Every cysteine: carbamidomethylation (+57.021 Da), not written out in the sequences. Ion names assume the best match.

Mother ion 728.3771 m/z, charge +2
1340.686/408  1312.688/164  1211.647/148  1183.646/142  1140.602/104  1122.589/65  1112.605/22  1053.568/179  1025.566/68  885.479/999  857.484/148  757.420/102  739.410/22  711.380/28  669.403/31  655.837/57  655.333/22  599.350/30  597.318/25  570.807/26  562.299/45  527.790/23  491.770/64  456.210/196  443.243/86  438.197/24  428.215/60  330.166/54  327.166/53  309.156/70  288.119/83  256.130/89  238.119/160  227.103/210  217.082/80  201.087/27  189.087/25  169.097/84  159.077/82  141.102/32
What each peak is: {"141.102": "PA-CO internal", "159.077": "SA internal", "169.097": "PA internal", "189.087": "a2", "201.087": "AE internal", "217.082": "b2", "227.103": "y2-H2O", "238.119": "PAS-H2O internal", "256.130": "PAS internal", "288.119": "SAE internal", "327.166": "PASA internal", "330.166": "b3", "456.210": "y5-H2O", "491.770": "b9++", "570.807": "b11++", "597.318": "b12-H2O++", "599.350": "b5", "739.410": "b7-H2O", "757.420": "b7", "857.484": "a8", "885.479": "b8", "1053.568": "b10", "1112.605": "a11", "1122.589": "b11-H2O", "1140.602": "b11", "1183.646": "a12", "1211.647": "b12", "1312.688": "a13", "1340.686": "b13"}
Hits:
#1 SELLRSAQPASAEP, very strong
PTMs: none
Molecular formula: C61H102N18O23
Matched intensity: 88%
Backbone bonds with an ion: 10 of 13
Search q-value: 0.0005
Protein's organism: Mus musculus
Precursor neutral mass: 1454.740 Da

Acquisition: The peptides were analyzed without enzymatic digestion. Spectrometer: Q Exactive.